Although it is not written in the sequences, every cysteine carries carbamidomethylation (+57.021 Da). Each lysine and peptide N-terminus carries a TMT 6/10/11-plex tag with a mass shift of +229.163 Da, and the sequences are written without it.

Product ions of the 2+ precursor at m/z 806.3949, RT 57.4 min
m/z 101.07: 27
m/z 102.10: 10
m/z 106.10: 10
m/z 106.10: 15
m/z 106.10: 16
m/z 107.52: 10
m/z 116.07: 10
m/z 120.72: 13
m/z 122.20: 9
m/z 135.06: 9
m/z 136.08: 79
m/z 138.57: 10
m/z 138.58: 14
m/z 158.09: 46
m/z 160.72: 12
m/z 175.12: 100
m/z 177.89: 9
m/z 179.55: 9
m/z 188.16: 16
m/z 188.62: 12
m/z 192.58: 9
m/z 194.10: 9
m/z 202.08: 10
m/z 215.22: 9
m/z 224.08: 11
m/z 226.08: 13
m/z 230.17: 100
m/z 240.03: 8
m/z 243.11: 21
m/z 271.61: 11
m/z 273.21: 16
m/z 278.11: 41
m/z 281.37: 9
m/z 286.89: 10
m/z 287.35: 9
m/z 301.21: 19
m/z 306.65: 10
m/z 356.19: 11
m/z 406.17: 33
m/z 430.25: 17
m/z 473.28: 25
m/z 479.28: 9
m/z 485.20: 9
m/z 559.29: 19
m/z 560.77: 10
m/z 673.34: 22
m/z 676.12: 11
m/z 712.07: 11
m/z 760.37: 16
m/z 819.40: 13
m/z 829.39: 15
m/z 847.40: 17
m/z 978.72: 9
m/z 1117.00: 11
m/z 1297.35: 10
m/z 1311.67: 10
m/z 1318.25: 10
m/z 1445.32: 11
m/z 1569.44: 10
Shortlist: {"AEENSSYEQGIR": "99%"}
Modified residues: only the fixed ones; Formula: C64[13C]4H107N18[15N]O26; Theoretical neutral mass: 1610.7739 Da; Error: +0.8 ppm; Intensity explained: 50%; Source protein: LD24839p (Dmel\CG15141, Q9VJE3); Residues: 328-339; Measured neutral mass: 1610.775 Da; Residues whose order the peaks leave open: Y7-E8, Q9-I11
Assigned peaks: 101.07 imm(Q) | 136.08 imm(Y) | 158.09 y1-NH3 | 175.12 y1 | 230.17 intact tag | 273.21 a1 | 301.21 b1 | 430.25 b2 | 473.28 y4 | 559.29 b3 | 673.34 b4 | 760.37 b5 | 819.40 a6 | 829.39 b6-H2O | 847.40 b6

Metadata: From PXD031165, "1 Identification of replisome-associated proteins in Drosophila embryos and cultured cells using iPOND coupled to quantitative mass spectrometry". The biological source of the sample is Drosophila melanogaster. Experimental condition: material: whole embryos; time: 3-5 h after egg laying (post-MZT); extract: iPOND streptavidin pull-down of EdU-labelled nascent chromatin; multiplexed conditions: EdU pulse and thymidine chase replicates. Protease used: trypsin. Peptides were fragmented with HCD.